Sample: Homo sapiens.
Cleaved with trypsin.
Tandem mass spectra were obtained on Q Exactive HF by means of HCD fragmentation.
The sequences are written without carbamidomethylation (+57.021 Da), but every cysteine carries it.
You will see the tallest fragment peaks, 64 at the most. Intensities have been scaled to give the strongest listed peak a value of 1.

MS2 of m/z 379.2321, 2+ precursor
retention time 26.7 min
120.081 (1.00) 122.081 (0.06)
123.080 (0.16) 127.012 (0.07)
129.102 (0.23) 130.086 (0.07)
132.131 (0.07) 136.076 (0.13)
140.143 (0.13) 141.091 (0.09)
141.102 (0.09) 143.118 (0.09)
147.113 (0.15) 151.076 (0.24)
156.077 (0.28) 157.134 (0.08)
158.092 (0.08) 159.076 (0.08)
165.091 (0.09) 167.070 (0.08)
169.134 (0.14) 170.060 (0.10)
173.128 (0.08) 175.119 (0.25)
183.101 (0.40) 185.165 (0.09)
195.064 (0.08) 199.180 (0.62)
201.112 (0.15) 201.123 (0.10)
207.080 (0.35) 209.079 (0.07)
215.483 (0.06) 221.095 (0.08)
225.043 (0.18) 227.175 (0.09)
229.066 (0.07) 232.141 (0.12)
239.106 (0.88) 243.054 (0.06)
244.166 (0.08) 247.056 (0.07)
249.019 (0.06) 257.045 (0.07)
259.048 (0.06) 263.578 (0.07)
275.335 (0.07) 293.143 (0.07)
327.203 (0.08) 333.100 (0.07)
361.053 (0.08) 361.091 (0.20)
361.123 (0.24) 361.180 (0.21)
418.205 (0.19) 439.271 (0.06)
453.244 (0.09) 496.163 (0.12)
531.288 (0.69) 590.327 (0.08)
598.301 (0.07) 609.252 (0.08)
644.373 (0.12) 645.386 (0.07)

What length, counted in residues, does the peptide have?
7 residues in total.

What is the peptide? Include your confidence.
LILGEGR (near certain)

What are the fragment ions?
y1-NH3 at 158.092, y1 at 175.119, a2 at 199.180, b2 at 227.175, y2 at 232.141, y3 at 361.180, y4 at 418.205, y5 at 531.288, y6 at 644.373

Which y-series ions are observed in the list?
y1, y2, y3, y4, y5 and y6.